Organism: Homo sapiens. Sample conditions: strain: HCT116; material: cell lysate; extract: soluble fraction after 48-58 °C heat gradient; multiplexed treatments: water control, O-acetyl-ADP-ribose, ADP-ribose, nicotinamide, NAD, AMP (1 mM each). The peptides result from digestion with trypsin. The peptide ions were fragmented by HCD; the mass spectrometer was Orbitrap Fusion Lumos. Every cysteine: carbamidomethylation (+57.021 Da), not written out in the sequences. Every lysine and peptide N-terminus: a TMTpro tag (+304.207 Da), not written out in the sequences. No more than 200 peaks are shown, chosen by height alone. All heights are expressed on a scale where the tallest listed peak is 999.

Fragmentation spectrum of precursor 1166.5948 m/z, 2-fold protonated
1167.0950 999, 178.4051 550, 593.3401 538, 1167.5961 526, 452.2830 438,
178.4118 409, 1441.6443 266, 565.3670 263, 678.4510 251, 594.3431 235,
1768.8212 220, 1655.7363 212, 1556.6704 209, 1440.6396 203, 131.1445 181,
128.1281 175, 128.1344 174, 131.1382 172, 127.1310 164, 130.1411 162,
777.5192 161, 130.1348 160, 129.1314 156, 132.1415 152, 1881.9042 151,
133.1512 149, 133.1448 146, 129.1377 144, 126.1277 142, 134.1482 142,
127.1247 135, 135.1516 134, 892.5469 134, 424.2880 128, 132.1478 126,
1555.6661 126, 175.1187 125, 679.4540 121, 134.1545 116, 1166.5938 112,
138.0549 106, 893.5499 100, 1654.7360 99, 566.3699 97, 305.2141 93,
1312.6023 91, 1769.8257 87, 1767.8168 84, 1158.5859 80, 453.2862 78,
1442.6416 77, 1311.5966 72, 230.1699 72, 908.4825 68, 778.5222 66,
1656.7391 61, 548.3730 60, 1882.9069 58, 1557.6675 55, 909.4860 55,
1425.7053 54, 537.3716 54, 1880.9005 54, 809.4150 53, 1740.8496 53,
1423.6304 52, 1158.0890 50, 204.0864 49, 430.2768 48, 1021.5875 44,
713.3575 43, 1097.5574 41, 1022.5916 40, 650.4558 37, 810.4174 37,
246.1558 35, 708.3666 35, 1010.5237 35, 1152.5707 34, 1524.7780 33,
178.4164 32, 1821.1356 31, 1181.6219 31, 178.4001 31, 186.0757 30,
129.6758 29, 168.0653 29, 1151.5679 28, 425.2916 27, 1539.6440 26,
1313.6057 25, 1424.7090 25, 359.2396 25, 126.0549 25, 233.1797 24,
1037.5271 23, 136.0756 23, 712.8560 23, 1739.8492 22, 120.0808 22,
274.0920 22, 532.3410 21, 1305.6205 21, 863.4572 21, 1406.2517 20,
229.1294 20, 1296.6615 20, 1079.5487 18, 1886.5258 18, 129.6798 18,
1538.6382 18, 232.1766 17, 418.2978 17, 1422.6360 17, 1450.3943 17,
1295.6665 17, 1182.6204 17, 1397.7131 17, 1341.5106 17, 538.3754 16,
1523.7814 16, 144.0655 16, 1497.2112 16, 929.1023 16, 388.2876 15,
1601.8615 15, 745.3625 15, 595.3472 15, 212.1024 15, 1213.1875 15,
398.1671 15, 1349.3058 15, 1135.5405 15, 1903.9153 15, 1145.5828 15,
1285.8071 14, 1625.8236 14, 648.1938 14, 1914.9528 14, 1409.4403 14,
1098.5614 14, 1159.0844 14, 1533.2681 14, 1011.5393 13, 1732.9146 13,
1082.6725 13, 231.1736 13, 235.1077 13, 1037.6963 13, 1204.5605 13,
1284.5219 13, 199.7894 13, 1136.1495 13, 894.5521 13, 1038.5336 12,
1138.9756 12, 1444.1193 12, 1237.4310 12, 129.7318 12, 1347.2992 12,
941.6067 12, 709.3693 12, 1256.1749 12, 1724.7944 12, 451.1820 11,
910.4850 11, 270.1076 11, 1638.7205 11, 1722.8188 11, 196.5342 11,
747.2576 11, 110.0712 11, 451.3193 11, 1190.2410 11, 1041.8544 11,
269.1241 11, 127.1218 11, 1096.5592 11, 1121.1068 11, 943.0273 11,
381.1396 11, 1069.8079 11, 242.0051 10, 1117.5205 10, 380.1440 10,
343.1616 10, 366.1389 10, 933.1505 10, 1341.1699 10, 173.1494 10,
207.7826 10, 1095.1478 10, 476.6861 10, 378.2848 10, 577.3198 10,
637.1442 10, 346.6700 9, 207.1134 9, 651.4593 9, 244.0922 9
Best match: FILVDECNEVTDYAIAR (prob. 0.99)
Elemental formula: C97[13C]7H163N23[15N]2O33S
Monoisotopic mass: 2331.1741 Da
Precursor mass error: +0.4 ppm
Matched intensity: 62%
Organism: Homo sapiens
Observed mass: 2331.175 Da
Cleavage: one end was not made by the enzyme
Residues whose order the peaks leave open: none
Fragment annotation: 593.3401 -> y5+, 452.2830 -> b1+, 1441.6443 -> y12+ isotope, 565.3670 -> b2+, 678.4510 -> b3+, 594.3431 -> y5+ isotope, 1556.6704 -> y13+ isotope, 1440.6396 -> y12+, 131.1445 -> reporter ion, 128.1281 -> reporter ion, 128.1344 -> reporter ion, 131.1382 -> reporter ion, 127.1310 -> reporter ion, 130.1411 -> reporter ion, 777.5192 -> b4+, 130.1348 -> reporter ion, 129.1314 -> reporter ion, 132.1415 -> reporter ion, 133.1512 -> reporter ion, 133.1448 -> reporter ion, 129.1377 -> reporter ion, 126.1277 -> reporter ion, 134.1482 -> reporter ion, 127.1247 -> reporter ion, 135.1516 -> reporter ion, 892.5469 -> b5+, 424.2880 -> a1+, 132.1478 -> reporter ion, 1555.6661 -> y13+, 175.1187 -> y1+, 679.4540 -> b3+ isotope, 134.1545 -> reporter ion, 1166.5938 -> prec++, 893.5499 -> b5+ isotope, 1654.7360 -> y14+, 566.3699 -> b2+ isotope, 305.2141 -> cleaved tag, 1312.6023 -> y11+ isotope, 1767.8168 -> y15+, 1158.5859 -> prec-NH3++ isotope, 453.2862 -> b1+ isotope, 1442.6416 -> y12+ 2nd isotope, 1311.5966 -> y11+, 908.4825 -> y8+, 778.5222 -> b4+ isotope, 1557.6675 -> y13+ 2nd isotope, 909.4860 -> y8+ isotope, 537.3716 -> a2+, 1880.9005 -> y16+, 809.4150 -> y7+, 1158.0890 -> prec-NH3++, 430.2768 -> y4+, 1021.5875 -> b6+, 1022.5916 -> b6+ isotope, 650.4558 -> a3+, 810.4174 -> y7+ isotope, 246.1558 -> y2+, 708.3666 -> y6+, 1152.5707 -> y10+ isotope, 1181.6219 -> b7+, 1151.5679 -> y10+, 425.2916 -> a1+ isotope, 1539.6440 -> y13-NH3+ isotope, 1313.6057 -> y11+ 2nd isotope, 1424.7090 -> b9+, 359.2396 -> y3+, 1037.5271 -> y9+, 136.0756 -> immonium Y, 1739.8492 -> b12+, 120.0808 -> immonium F, 229.1294 -> y2-NH3+, 1296.6615 -> b8+ isotope, 1538.6382 -> y13-NH3+, 1422.6360 -> y12-H2O+, 1295.6665 -> b8+, 1182.6204 -> b7+ isotope, 538.3754 -> a2+ isotope, 1523.7814 -> b10+, 595.3472 -> y5+ 2nd isotope, 1159.0844 -> prec-NH3++ 2nd isotope, 235.1077 -> int(YA), 894.5521 -> b5+ 2nd isotope, 1038.5336 -> y9+ isotope, 709.3693 -> y6+ isotope, 451.1820 -> int(TDYA), 910.4850 -> y8+ 2nd isotope, 1722.8188 -> b12-NH3+, 127.1218 -> reporter ion, 380.1440 -> int(TDY), 343.1616 -> int(NEV), 207.1134 -> int(YA-CO), 651.4593 -> a3+ isotope, 244.0922 -> int(NE)